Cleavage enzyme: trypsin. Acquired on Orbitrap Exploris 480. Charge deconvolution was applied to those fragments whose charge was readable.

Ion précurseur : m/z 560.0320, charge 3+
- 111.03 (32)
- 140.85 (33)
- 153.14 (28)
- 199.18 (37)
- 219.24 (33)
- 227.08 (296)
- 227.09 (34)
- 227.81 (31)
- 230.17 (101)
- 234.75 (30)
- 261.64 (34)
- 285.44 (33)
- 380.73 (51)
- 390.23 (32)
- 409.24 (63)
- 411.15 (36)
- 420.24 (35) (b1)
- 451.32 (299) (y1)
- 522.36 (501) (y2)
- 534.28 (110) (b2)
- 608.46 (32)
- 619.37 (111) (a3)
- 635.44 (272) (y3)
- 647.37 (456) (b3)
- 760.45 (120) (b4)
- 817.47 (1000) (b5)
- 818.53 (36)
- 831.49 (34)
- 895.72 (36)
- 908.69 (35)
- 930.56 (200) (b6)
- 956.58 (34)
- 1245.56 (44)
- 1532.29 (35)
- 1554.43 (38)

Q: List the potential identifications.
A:
1. [TMTpro]-DNIIGILLAK[TMTpro], 99%

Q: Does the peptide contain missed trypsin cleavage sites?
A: No, none.

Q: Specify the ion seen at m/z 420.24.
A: The ion observed at m/z 420.24 is b1. It represents the first residue (D), charge 1+.

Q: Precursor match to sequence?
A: The expected m/z is 560.0301, making the error +3.3 ppm.